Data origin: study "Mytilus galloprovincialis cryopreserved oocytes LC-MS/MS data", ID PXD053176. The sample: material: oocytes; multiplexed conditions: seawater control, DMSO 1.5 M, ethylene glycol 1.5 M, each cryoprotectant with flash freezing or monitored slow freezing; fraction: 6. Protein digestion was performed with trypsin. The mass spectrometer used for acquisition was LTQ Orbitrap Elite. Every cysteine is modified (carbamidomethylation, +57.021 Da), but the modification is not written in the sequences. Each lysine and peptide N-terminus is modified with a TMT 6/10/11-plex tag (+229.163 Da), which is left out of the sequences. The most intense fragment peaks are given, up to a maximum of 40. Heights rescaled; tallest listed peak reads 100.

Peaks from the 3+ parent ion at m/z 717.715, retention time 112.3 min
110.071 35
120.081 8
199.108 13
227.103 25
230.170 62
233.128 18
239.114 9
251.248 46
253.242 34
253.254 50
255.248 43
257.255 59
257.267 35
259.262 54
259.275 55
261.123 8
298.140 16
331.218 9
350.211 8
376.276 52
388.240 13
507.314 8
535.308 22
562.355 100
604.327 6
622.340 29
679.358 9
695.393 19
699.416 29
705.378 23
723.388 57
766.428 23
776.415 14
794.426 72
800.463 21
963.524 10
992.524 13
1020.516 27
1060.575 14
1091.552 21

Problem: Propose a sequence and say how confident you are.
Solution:
- TGFSTAPEAPYTHWK, 0.99

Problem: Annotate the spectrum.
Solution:
m/z 110.071: immonium H
m/z 120.081: immonium F
m/z 199.108: int PE-CO
m/z 227.103: int PE
m/z 230.170: intact tag
m/z 233.128: int PY-CO
m/z 239.114: int TH
m/z 261.123: int PY
m/z 298.140: int APE
m/z 331.218: b1
m/z 350.211: y3 2+
m/z 376.276: y1
m/z 388.240: b2
m/z 507.314: a3
m/z 535.308: b3
m/z 562.355: y2
m/z 604.327: b4-H2O
m/z 622.340: b4
m/z 679.358: y9 2+
m/z 695.393: a5
m/z 699.416: y3
m/z 705.378: b5-H2O
m/z 723.388: b5
m/z 766.428: a6
m/z 776.415: b6-H2O
m/z 794.426: b6
m/z 800.463: y4
m/z 963.524: y5
m/z 992.524: a8
m/z 1020.516: b8
m/z 1060.575: y6
m/z 1091.552: b9

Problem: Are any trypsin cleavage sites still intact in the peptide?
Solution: None were missed.

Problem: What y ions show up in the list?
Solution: y1, y2, y3, y4, y5, y6 and y9.

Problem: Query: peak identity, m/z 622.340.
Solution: m/z 622.340 is labelled b4, which refers to the first 4 residues (TGFS), charge 1+.

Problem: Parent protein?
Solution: type I protein arginine methyltransferase (MGAL_10B094014, A0A8B6E7Z6), residues 284 to 298.